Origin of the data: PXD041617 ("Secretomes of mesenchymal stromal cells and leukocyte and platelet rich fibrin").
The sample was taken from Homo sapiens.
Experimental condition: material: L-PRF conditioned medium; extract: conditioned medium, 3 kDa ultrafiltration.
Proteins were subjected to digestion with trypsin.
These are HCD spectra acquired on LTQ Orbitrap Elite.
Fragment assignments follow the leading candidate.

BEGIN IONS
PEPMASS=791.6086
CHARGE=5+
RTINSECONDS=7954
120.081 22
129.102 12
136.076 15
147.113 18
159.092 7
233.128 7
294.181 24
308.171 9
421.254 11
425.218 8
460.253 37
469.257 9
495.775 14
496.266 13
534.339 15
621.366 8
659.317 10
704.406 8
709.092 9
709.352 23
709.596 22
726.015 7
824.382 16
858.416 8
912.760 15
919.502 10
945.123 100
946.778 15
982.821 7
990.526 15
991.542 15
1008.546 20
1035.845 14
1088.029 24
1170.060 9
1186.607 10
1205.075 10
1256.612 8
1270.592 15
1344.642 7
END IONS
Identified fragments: {"immonium F": 120.08, "y(1)-H2O": 129.10, "immonium Y": 136.08, "y(1)": 147.11, "immonium W": 159.09, "y(2)": 294.18, "b(2)": 308.17, "b(3)": 421.25, "y(3)": 425.22, "b(8)-H2O(2+)": 460.25, "b(8)(2+)": 469.26, "b(9)-H2O(2+)": 495.78, "b(4)": 534.34, "b(5)": 621.37, "y(5)": 659.32, "b(6)-H2O": 704.41, "y(14)(2+)": 824.38, "y(22)(3+)": 858.42, "b(8)-H2O": 919.50, "y(24)(3+)": 945.12, "y(25)(3+)": 982.82, "b(9)-H2O": 990.53, "b(9)": 1008.55}
Interpretation: (+57.02)-IHLISTQSAIPYALRVELEDWNGRTSTADYAMFK
How sure: long shot
Close rivals: nothing close